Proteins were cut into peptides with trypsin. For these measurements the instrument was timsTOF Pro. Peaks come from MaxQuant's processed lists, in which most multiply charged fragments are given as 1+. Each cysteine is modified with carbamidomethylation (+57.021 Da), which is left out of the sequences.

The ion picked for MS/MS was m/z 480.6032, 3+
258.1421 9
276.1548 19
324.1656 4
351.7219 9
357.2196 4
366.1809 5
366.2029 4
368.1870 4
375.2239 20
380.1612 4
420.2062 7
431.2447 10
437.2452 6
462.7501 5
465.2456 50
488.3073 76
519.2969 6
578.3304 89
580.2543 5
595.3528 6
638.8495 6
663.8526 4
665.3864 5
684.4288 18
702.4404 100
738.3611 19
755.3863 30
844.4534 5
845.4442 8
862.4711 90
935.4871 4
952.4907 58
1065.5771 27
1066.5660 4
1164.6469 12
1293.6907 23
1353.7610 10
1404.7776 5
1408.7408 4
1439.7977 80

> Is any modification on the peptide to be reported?
Yes, the peptide is modified: hydroxyisobutyrylation on K7.

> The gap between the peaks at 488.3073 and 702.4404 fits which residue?
That is a gap of 214.1331, so it matches lysine (K) with hydroxyisobutyrylation (residue mass 214.1317).

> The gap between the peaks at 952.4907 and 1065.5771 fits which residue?
A difference of 113.0864 is observed; it matches leucine or isoleucine (L/I), residue mass 113.0841.

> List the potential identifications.
IHDVLCK(hib)LVEK, probability 90%

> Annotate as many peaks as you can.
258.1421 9 y2-18
276.1548 19 y2
324.1656 4 unknown
351.7219 9 y5(2+)
357.2196 4 unknown
366.1809 5 b3
366.2029 4 unknown
368.1870 4 unknown
375.2239 20 y3
380.1612 4 unknown
420.2062 7 unknown
431.2447 10 unknown
437.2452 6 unknown
462.7501 5 unknown
465.2456 50 b4
488.3073 76 y4
519.2969 6 unknown
578.3304 89 b5
580.2543 5 unknown
595.3528 6 unknown
638.8495 6 unknown
663.8526 4 y10(2+)
665.3864 5 unknown
684.4288 18 y5-18
702.4404 100 y5
738.3611 19 b6
755.3863 30 unknown
844.4534 5 y6-18
845.4442 8 y6-17
862.4711 90 y6
935.4871 4 unknown
952.4907 58 b7
1065.5771 27 b8
1066.5660 4 unknown
1164.6469 12 b9
1293.6907 23 b10
1353.7610 10 unknown
1404.7776 5 unknown
1408.7408 4 unknown
1439.7977 80 parent

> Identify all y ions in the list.
y2, y3, y4, y5, y6 and y10.

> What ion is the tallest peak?
The peak at m/z 702.4404 belongs to y5, i.e. the last 5 residues (KLVEK), charge 1+.

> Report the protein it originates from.
Leucine-rich PPR motif-containing protein, mitochondrial (Lrpprc, Q6PB66), residues 857 to 867.

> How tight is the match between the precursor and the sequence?
From the calculated m/z, 480.6024, an error of +1.7 ppm follows.